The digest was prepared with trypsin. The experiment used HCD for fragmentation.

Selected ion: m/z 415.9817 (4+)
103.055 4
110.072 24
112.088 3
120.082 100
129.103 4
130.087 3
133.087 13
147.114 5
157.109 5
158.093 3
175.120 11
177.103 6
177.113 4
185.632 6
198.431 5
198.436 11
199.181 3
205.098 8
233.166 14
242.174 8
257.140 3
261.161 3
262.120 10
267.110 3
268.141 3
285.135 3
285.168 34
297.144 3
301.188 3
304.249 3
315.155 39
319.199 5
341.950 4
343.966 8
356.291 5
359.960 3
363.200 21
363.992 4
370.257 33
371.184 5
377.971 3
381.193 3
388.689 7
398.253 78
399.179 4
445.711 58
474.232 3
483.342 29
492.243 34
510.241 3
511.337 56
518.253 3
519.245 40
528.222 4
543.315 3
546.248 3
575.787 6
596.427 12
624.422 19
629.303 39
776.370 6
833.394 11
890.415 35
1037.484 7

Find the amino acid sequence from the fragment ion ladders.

Precursor record: m/z 415.9817 | charge 4+ | neutral mass 1659.898 Da.

y ladder (C-terminus first), start = water + proton (19.018):
y1 175.120: +156.102 = R
y3 363.200: +188.080 = a gap that could be G + M, or S + T
y4 492.243: +129.043 = E
y5 629.303: +137.060 = H
y6 776.370: +147.067 = F
y7 833.394: +57.024 = G
y8 890.415: +57.021 = G
y9 1037.484: +147.069 = F
Last y ion to whole peptide (MH+): 623.42 = a gap of unknown composition

The b-ion series, read from the N-terminus, with a start of 1.007 (one proton):
b2 285.168: +284.161 = a gap that could be Q + R
b3 398.253: +113.085 = L/I
b4 511.337: +113.084 = L/I
b5 624.422: +113.085 = L/I

That gives <gap 284.161>LLLFGGFHE<gap 188.080>R; these steps do not settle the rest. L stands for leucine or isoleucine, which have the same mass.

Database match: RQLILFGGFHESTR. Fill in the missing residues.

The gap of 284.161 is RQ, calculated 284.160.
The gap of 188.080 is ST, calculated 188.080.
Whole peptide: calculated 1659.885 Da, measured 1659.898.

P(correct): 0.99
Peak identities:
110.072 imm H
112.088 imm R-17
120.082 imm F
157.109 y1-18
158.093 y1-17
175.120 y1
177.103 int FG-28
205.098 int FG
233.166 int LF-28
257.140 int FH-28
261.161 int LF
262.120 int FGG
267.110 int HE
268.141 b2-17
285.135 int FH
285.168 b2
315.155 y5(2+)
363.200 y3
370.257 a3
388.689 y6(2+)
398.253 b3
399.179 int GGFH
445.711 y8(2+)
474.232 y4-18
483.342 a4
492.243 y4
510.241 y9-18(2+)
511.337 b4
519.245 y9(2+)
575.787 y10(2+)
596.427 a5
624.422 b5
629.303 y5
776.370 y6
833.394 y7
890.415 y8
1037.484 y9